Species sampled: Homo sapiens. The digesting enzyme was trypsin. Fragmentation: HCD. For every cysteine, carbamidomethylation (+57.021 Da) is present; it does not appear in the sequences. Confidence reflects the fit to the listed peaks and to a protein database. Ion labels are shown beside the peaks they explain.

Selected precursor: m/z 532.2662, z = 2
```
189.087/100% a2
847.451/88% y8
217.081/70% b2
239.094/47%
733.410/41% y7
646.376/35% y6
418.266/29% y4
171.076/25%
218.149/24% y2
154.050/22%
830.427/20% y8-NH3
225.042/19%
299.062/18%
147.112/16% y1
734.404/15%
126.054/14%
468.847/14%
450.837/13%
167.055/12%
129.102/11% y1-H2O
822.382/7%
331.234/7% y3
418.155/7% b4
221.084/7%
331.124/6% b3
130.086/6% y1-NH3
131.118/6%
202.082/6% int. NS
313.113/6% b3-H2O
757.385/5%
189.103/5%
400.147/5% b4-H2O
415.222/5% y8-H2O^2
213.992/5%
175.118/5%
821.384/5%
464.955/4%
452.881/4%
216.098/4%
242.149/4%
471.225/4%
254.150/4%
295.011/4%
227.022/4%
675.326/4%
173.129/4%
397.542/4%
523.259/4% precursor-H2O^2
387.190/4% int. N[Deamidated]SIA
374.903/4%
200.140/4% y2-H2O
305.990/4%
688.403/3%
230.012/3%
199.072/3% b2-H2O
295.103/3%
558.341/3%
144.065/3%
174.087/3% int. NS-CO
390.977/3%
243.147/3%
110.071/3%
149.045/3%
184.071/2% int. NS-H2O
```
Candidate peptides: {"SENSLN[Deamidated]SIAK": "99%"}
PTMs: deamidation on N6 | Calculated monoisotopic mass: 1062.5193 Da | Precursor mass error: -1.4 ppm | Bonds covered: 7 of 9 | Protein's organism: Homo sapiens | Precursor neutral mass: 1062.518 Da | Order taken from the database: S1-E2, L5-N6